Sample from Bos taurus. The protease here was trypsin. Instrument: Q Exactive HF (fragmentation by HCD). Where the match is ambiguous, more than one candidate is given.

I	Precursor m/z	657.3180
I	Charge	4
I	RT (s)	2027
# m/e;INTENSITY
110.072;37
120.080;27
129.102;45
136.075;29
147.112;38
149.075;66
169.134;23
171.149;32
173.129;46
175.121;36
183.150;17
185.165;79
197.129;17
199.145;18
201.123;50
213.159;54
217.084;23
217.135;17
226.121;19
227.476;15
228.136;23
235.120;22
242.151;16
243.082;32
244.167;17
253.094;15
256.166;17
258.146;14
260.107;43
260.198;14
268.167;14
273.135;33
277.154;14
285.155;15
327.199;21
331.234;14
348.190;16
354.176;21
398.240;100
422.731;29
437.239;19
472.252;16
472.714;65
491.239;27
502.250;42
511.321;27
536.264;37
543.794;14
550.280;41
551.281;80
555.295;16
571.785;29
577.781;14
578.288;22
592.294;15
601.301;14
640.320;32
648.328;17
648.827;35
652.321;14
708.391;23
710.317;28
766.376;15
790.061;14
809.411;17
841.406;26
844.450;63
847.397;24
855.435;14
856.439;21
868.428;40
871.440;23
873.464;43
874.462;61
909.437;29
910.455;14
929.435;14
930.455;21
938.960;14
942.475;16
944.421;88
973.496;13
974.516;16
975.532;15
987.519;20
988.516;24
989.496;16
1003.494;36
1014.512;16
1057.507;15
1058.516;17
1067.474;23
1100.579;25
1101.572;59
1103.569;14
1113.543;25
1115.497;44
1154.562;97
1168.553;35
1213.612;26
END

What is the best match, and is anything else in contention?
#1 MQPQQHPSPVAEAAPLPHC(+57.02)PMFR (99%)

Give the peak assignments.
imm. H at 110.072 | imm. F at 120.080 | y1 at 175.121 | b2-NH3 at 243.082 | b2 at 260.107 | int PVA at 268.167 | int QPQ at 354.176 | y7++ at 472.714 | int PQQH at 491.239 | y4 at 550.280 | y9++ at 577.781 | b11-H2O++ at 592.294 | b11++ at 601.301 | y11-NH3++ at 640.320 | y11++ at 648.827 | y5 at 710.317 | b7 at 847.397 | y17-NH3++ at 930.455 | y17++ at 938.960 | y7 at 944.421 | y8 at 1057.507 | y8 M+1 at 1058.516 | y9 at 1154.562

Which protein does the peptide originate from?
EPS8 like 1 (EPS8L1, A0ABI0P7P4), residues 237 to 259.

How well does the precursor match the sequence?
Against the calculated m/z of 657.3173, the error is +1.0 ppm.

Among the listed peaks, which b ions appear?
b2, b7 and b11.